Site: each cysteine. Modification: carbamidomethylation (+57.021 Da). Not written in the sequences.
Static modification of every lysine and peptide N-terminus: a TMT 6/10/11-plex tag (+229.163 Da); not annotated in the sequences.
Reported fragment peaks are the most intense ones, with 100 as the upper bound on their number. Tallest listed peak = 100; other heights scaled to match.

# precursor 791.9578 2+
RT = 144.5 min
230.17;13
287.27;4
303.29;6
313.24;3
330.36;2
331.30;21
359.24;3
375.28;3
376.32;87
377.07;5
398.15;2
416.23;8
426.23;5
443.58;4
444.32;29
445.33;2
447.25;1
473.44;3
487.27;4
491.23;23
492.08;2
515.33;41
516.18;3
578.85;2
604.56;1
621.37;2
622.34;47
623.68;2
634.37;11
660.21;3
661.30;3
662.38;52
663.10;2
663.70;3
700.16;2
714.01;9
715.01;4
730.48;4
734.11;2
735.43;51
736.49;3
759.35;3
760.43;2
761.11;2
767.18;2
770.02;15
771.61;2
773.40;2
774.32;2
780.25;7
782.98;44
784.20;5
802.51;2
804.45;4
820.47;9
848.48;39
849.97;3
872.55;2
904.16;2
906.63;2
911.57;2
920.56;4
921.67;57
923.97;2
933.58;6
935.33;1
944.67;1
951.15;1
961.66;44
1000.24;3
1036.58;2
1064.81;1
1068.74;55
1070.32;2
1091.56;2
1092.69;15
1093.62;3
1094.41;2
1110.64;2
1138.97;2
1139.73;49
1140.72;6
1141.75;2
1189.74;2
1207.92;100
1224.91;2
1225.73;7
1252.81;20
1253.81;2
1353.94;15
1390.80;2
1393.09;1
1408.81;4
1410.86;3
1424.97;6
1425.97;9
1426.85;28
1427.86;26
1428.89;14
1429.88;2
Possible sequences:
1. TIAFWLMDK (0.99)
PTMs: only the fixed ones; Calculated mass: 1581.8995 Da; Share of listed intensity explained: 75%; Bonds covered: 8 of 8; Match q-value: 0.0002; Protein match: 1,4-alpha-glucan branching enzyme (PAPYR_4113, A0ABQ8UQU5); Taxon: Paratrimastix pyriformis; Precursor neutral mass: 1581.901 Da
Matched peaks: {"303.29": "a1", "331.30": "b1", "376.32": "y1", "416.23": "a2", "426.23": "b2-H2O", "444.32": "b2", "445.33": "b2 iso1", "473.44": "y2-H2O", "487.27": "a3", "491.23": "y2", "492.08": "y2 iso1", "515.33": "b3", "516.18": "b3 iso1", "622.34": "y3", "634.37": "a4", "662.38": "b4", "735.43": "y4", "736.49": "y4 iso1", "782.98": "parent-H2O++", "820.47": "a5", "848.48": "b5", "921.67": "y5", "933.58": "a6", "961.66": "b6", "1068.74": "y6", "1092.69": "b7", "1093.62": "b7 iso1", "1139.73": "y7", "1140.72": "y7 iso1", "1207.92": "b8", "1252.81": "y8", "1253.81": "y8 iso1"}

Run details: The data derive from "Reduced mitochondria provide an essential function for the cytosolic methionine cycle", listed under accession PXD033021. Sample species: Paratrimastix pyriformis. The digest was prepared with trypsin. Fragmentation by CID; spectra measured on Orbitrap Fusion. Fragment masses are of low resolution, good to about 0.5 m/z.